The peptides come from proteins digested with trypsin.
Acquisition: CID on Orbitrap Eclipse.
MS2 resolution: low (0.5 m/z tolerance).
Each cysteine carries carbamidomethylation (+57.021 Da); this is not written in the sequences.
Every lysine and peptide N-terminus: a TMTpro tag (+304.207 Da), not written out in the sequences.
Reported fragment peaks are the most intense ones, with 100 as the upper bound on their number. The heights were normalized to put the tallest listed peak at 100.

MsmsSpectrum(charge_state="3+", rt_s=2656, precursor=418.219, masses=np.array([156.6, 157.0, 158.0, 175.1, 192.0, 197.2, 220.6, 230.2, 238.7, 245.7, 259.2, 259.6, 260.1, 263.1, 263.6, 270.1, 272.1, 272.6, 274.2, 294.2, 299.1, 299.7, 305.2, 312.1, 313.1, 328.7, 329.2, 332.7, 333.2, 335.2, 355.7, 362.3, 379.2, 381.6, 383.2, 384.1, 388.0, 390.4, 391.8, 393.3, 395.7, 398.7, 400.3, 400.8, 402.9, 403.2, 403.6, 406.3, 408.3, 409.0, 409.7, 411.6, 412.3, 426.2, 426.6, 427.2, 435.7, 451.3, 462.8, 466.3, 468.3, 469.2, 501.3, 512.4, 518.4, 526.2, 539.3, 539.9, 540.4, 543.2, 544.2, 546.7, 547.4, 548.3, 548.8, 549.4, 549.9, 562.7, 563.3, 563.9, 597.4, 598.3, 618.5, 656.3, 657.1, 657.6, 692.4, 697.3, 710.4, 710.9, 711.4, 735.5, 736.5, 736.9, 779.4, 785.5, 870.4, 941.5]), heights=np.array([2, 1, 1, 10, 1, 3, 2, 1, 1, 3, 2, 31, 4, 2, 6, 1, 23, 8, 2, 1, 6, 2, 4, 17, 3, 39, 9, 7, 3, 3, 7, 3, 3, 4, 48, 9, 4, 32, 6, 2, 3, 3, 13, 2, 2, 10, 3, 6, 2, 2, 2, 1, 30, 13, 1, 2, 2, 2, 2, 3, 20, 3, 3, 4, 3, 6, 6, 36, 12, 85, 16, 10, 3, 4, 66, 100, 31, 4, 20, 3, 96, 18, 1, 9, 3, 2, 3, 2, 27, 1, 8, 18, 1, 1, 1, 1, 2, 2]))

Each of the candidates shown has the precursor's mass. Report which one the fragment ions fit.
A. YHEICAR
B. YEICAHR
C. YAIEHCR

B
Compare the matched b and y ions: 8 for A, 17 for B and 7 for C.

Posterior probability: 0.99
Peaks accounted for:
y1: 175.1
y2: 312.1
y3: 383.2
y4: 543.2
y4²⁺: 272.1
y5: 656.3
y5²⁺: 328.7
y6²⁺: 393.3
b1: 468.3
b2: 597.4
b3: 710.4
b4²⁺: 435.7
b5: 941.5
b6²⁺: 539.9
b3-H2O: 692.4
precursor-H2O³⁺: 412.3
y3 M+1: 384.1
b1 M+1: 469.2
y4 M+1: 544.2
b2 M+1: 598.3